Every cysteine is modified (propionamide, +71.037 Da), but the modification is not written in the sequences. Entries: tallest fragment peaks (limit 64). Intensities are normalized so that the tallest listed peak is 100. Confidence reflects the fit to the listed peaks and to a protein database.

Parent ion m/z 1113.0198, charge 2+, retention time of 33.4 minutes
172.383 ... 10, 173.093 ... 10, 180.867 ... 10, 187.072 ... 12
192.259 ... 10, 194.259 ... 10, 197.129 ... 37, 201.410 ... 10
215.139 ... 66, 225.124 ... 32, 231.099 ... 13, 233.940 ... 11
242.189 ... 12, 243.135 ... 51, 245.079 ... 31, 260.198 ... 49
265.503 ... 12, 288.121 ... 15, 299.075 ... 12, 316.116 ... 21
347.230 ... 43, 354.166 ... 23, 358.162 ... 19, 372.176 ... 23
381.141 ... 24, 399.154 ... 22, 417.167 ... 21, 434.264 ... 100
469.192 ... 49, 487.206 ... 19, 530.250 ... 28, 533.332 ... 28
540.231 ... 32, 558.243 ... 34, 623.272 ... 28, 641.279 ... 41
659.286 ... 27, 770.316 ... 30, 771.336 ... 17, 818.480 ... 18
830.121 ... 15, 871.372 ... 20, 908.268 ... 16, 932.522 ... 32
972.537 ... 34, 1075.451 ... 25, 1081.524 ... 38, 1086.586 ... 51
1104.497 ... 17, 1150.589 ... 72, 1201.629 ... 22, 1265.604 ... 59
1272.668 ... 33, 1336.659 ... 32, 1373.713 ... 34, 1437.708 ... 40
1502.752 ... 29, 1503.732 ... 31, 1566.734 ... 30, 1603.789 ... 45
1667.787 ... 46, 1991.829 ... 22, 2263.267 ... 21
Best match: ELEDATETADAM[Oxidation]NREVSSLK
Probability correct: 0.99
Alternative assignments: n/a
Modifications: oxidation on M12
Formula: C89H149N25O39S
Monoisotopic mass: 2224.0165 Da
Error: +3.8 ppm
Matched intensity: 69%
Protein match: Myosin-9 (MYH9, P35579)
Observed mass: 2224.025 Da
Fragment matches: y4 (434.264); y10 (1150.589); a2 (215.139); b2 (243.135); b4-H2O (469.192); y2 (260.198); y15 (1667.787); y3 (347.230); b6-H2O (641.279); y13 (1437.708); b5 (558.243); y13-CH4SO (1373.713); y12-CH4SO (1272.668); b5-H2O (540.231); y12 (1336.659); y8 (932.522); b2-H2O (225.124); int ED (245.079); y14 (1566.734); b7-H2O (770.316); y14-CH4SO (1502.752); y5 (533.332); a5 (530.250); b6 (659.286); b10 (1075.451); b3-H2O (354.166); b3 (372.176); y11-CH4SO (1201.629); int EDA (316.116); b8-H2O (871.372); int LED (358.162); b4 (487.206); y7 (818.480); parent-NH3 2+ (1104.497); int DAT (288.121); int TE (231.099); y2-H2O (242.189); int DA (187.072); int AT (173.093)

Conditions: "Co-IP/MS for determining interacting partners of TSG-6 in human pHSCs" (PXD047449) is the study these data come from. Source species: Homo sapiens. Sample conditions: material: primary hepatic stellate cells; treatment: vehicle (PBS); time: 2 h; extract: anti-His tag co-immunoprecipitation. Proteins were proteolysed with trypsin. The fragmentation method was HCD, and the measurements were made on Orbitrap Fusion.